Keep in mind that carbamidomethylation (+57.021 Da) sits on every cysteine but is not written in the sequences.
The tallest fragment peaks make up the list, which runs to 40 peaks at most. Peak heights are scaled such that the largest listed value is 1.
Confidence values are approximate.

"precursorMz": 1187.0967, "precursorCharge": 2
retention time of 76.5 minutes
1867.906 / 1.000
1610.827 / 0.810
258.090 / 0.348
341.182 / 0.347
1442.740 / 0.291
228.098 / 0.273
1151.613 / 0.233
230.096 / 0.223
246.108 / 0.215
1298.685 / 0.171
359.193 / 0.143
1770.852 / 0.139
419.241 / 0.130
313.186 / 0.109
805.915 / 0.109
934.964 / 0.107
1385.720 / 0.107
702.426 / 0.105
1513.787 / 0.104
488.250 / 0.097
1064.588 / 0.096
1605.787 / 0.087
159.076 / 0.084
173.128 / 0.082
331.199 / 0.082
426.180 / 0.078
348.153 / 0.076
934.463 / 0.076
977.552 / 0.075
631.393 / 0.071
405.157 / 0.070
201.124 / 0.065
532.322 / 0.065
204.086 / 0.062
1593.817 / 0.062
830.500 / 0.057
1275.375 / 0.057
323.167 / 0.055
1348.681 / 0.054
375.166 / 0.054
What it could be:
#1 SASLFPCPAGSFSSFQAVIRPF [near certain]
PTMs: only the fixed ones | Precursor error: +7.0 ppm | Protein match: Galectin-3-binding protein (LOC113939239, A0A6J2FLH2) | Protein positions: 832-853 | Taxon: Zalophus californianus | Observed mass: 2372.179 Da | Cleavage: one end was not made by the enzyme | Order not shown by the fragments: S1-A2, R20-F22
Labelled peaks: 159.076 (b2+), 173.128 (int. SL-CO), 201.124 (int. SL), 228.098 (b3-H2O+), 230.096 (int. PC-CO), 246.108 (b3+), 258.090 (int. PC), 331.199 (a4+), 341.182 (b4-H2O+), 359.193 (b4+), 405.157 (int. FPC), 419.241 (y3+), 426.180 (int. PCPA), 488.250 (b5-H2O+), 532.322 (y4+), 631.393 (y5+), 702.426 (y6+), 805.915 (y15++), 830.500 (y7+), 934.463 (y17++), 934.964 (y17++ M+1), 977.552 (y8+), 1064.588 (y9+), 1151.613 (y10+), 1298.685 (y11+), 1385.720 (y12+), 1442.740 (y13+), 1513.787 (y14+), 1593.817 (y15-NH3+), 1610.827 (y15+), 1770.852 (y16+), 1867.906 (y17+)

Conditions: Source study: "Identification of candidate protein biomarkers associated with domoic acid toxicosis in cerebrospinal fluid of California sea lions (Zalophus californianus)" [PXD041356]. The specimen is from Zalophus californianus. Digestion: trypsin. The mass spectrometer was Orbitrap Fusion Lumos.